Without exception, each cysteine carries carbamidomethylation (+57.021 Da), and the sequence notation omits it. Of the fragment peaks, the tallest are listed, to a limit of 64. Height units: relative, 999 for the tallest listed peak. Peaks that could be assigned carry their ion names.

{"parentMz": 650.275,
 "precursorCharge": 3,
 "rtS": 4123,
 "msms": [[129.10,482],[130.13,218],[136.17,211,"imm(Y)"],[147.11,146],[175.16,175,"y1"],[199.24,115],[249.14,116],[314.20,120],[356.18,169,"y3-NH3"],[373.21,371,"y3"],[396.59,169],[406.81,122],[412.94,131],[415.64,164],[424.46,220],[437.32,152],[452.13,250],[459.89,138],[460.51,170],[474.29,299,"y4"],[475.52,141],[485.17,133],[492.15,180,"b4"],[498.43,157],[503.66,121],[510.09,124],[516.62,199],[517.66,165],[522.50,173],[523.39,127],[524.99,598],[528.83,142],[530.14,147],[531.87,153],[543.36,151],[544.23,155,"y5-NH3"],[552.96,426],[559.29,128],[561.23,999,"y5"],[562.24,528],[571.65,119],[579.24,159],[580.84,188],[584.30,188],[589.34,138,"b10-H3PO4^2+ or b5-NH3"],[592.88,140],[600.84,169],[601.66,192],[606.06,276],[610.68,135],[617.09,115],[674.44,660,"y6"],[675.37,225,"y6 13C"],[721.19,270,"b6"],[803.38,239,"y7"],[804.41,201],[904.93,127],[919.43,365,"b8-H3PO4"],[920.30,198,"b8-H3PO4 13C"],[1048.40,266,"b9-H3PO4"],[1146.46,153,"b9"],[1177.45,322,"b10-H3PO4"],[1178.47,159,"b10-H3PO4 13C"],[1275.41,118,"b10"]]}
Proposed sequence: GRYDNDT[+79.9663]DEEISTPTR (confident, 99%)
Chemical formula: C75H118N23O36P; Theoretical neutral mass: 1947.7847 Da; Matched intensity: 40%; Source protein: Mitosis inhibitor protein kinase SWE1 (SWE1, P32944); Species: Saccharomyces cerevisiae; Order not shown by the fragments: G1-D4, N5-D6, T7-E9, P14-T15

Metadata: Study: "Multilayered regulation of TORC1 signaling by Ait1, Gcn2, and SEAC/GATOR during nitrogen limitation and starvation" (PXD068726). The analysed material came from Saccharomyces cerevisiae. The protease here was trypsin. Data were collected on Orbitrap Fusion Lumos. Low-resolution MS/MS; allow 0.5 m/z on fragment masses.